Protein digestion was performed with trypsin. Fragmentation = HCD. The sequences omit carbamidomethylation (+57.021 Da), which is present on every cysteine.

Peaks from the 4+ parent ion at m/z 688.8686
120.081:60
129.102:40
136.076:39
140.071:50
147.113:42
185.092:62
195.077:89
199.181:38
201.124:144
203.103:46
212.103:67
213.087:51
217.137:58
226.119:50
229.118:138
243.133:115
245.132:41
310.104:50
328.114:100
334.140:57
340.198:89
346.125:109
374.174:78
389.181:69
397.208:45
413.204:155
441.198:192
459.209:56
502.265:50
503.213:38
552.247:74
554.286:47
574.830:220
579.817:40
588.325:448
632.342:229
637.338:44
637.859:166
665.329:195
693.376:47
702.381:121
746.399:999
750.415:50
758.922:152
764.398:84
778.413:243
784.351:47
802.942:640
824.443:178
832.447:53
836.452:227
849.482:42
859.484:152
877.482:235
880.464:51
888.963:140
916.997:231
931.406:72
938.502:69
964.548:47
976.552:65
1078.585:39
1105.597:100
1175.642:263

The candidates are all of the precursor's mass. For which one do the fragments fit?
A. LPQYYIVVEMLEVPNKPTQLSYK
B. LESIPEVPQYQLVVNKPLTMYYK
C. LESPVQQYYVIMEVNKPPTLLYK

Select A (LPQYYIVVEMLEVPNKPTQLSYK). Totals of matched b and y ions: 20 for A, 3 for B and 3 for C.

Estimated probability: 0.99
Interpreted peaks: 147.113 y1, 397.208 y3, 836.452 y7, 964.548 y8, 1078.585 y9, 1175.642 y10, 588.325 y10^2, 637.859 y11^2, 702.381 y12^2, 758.922 y13^2, 824.443 y14^2, 888.963 y15^2, 938.502 y16^2, 880.464 y22^3, 502.265 b4, 665.329 b5, 778.413 b6, 877.482 b7, 976.552 b8, 1105.597 b9, 129.102 y1-H2O, 579.817 y10-NH3^2, 693.376 y12-H2O^2, 750.415 y13-NH3^2, 637.338 a5, 849.482 a7, 340.198 internal-PNK, 374.174 internal-EML, 389.181 internal-PQY, 552.247 internal-PQYY, 764.398 internal-PQYYIV, 136.076 imm. Y